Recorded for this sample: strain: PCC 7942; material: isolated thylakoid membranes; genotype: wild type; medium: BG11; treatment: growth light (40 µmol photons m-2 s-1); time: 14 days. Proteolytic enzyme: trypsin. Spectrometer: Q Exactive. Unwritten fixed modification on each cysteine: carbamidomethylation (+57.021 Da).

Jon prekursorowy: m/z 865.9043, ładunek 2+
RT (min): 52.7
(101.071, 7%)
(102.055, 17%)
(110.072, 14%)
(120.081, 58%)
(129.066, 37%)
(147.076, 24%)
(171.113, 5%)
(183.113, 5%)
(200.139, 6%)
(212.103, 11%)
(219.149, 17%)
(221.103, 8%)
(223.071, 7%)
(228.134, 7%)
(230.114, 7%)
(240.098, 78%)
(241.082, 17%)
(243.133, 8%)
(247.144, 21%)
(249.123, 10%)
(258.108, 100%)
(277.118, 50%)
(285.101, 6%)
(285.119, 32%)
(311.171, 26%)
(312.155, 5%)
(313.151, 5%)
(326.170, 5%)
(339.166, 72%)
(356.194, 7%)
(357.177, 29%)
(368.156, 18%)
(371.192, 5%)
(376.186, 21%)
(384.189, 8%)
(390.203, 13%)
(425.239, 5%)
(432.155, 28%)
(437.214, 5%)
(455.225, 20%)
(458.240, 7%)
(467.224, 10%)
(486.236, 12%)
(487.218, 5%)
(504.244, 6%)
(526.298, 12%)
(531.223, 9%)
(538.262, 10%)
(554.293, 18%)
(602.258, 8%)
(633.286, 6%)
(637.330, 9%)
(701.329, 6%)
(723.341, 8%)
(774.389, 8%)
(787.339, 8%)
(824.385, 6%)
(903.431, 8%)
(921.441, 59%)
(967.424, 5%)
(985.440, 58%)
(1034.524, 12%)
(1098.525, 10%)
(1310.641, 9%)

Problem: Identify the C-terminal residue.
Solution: Glutamate, i.e. E.

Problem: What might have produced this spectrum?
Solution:
#1 EQVFELPTGGAAVM[+15.9949]HE: 99%

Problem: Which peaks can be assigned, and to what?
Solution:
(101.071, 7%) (immonium Q)
(102.055, 17%) (a1)
(110.072, 14%) (immonium H)
(120.081, 58%) (immonium F)
(129.066, 37%) (int GA)
(147.076, 24%) (?)
(171.113, 5%) (int AV)
(183.113, 5%) (?)
(200.139, 6%) (int QV-CO)
(212.103, 11%) (?)
(219.149, 17%) (int VF-CO)
(221.103, 8%) (?)
(223.071, 7%) (?)
(228.134, 7%) (int QV)
(230.114, 7%) (a2)
(240.098, 78%) (b2-H2O)
(241.082, 17%) (b2-NH3)
(243.133, 8%) (int EL)
(247.144, 21%) (int VF)
(249.123, 10%) (int FE-CO)
(258.108, 100%) (b2)
(277.118, 50%) (int FE)
(285.101, 6%) (int M[+15.9949]H)
(285.119, 32%) (y2)
(311.171, 26%) (?)
(312.155, 5%) (?)
(313.151, 5%) (int PTGG)
(326.170, 5%) (?)
(339.166, 72%) (b3-H2O)
(356.194, 7%) (?)
(357.177, 29%) (b3)
(368.156, 18%) (y3-CH4SO)
(371.192, 5%) (?)
(376.186, 21%) (int VFE)
(384.189, 8%) (int PTGGA)
(390.203, 13%) (int FEL)
(425.239, 5%) (?)
(432.155, 28%) (y3)
(437.214, 5%) (?)
(455.225, 20%) (int PTGGAA)
(458.240, 7%) (?)
(467.224, 10%) (y4-CH4SO)
(486.236, 12%) (b4-H2O)
(487.218, 5%) (b4-NH3)
(504.244, 6%) (b4)
(526.298, 12%) (?)
(531.223, 9%) (y4)
(538.262, 10%) (y5-CH4SO)
(554.293, 18%) (?)
(602.258, 8%) (y5)
(633.286, 6%) (b5)
(637.330, 9%) (?)
(701.329, 6%) (?)
(723.341, 8%) (y8-CH4SO)
(774.389, 8%) (?)
(787.339, 8%) (y8)
(824.385, 6%) (y9-CH4SO)
(903.431, 8%) (?)
(921.441, 59%) (y10-CH4SO)
(967.424, 5%) (y10-H2O)
(985.440, 58%) (y10)
(1034.524, 12%) (y11-CH4SO)
(1098.525, 10%) (y11)
(1310.641, 9%) (y13-CH4SO)

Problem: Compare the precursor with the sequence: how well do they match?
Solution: With a calculated m/z of 865.9063, the error comes to -2.4 ppm.

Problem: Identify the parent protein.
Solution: Photosystem I reaction center subunit II (psaD, P23076, Synechococcus sp.), residues 38 to 53; the same sequence is also encoded elsewhere (other genes: 1).